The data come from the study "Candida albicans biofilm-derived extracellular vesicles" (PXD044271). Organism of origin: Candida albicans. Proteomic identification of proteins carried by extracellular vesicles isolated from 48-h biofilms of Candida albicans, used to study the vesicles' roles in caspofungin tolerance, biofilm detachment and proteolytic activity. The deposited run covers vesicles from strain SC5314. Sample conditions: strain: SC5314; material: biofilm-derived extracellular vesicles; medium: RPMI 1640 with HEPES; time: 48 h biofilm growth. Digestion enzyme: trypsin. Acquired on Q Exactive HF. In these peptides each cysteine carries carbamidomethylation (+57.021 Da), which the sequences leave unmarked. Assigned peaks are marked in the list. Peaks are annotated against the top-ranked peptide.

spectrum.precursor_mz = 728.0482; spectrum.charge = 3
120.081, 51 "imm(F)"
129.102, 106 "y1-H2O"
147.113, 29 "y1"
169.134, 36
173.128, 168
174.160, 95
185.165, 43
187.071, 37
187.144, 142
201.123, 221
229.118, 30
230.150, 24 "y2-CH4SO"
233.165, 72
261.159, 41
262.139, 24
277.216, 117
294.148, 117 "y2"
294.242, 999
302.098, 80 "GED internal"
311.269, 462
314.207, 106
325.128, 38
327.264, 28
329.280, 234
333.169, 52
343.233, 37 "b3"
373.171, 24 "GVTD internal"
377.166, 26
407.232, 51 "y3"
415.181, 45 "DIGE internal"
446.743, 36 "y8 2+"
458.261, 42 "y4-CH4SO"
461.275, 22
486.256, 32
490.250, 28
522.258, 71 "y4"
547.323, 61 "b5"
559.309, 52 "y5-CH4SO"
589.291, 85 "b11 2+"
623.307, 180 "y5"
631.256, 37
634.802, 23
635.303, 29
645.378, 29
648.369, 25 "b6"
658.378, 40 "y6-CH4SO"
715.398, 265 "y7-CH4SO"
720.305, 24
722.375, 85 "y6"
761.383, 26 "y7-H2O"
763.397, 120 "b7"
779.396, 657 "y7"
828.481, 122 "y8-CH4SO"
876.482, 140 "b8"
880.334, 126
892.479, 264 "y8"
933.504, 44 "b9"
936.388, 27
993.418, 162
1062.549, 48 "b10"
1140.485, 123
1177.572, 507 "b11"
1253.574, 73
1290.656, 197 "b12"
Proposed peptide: KITGFTDIGEDILGVTDIM(+15.99)K, 99%
Formula: C96H160N22O33S | Monoisotopic mass: 2181.1239 Da | Mass error: -0.5 ppm | Intensity explained: 49% | Cleavages seen: 16 of 19 | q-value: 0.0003 | Protein match: Glyoxalase 3 (GLX3, Q5AF03) | Location: 159-178 | Protein's organism: Candida albicans | Measured neutral mass: 2181.123 Da